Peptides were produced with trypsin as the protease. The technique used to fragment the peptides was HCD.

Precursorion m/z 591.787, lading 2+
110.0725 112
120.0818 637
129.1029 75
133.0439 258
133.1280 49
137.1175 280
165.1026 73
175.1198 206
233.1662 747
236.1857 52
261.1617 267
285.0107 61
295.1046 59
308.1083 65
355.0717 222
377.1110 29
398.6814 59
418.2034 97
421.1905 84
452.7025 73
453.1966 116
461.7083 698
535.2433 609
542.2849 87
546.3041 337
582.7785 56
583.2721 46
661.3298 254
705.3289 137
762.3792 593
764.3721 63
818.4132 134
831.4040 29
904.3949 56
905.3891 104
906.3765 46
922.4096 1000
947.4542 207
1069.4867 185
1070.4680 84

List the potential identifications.
LFC[Carbamidomethyl]TDKNER [very strong]

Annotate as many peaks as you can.
175.1198 [y1 +R], 418.2034 [y3 +NE], 546.3041 [y4 +K], 661.3298 [y5 +D], 762.3792 [y6 +T], 922.4096 [y7 +C[Carbamidomethyl]], 461.7083 [y7++], 1069.4867 [y8 +F], 535.2433 [y8++], 261.1617 [b2 +LF], 421.1905 [b3 +C[Carbamidomethyl]], 904.3949 [y7-H2O], 905.3891 [y7-NH3], 452.7025 [y7-H2O++], 453.1966 [y7-NH3++], 233.1662 [a2], 582.7785 [prec-H2O++], 583.2721 [prec-NH3++], 308.1083 [internal FC[Carbamidomethyl]], 120.0818 [imm. F], 133.0439 [imm. C(cam)]

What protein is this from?
Protein argonaute-2 (AGO2, Q9UKV8), residues 715 to 723.

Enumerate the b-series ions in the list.
b2 and b3.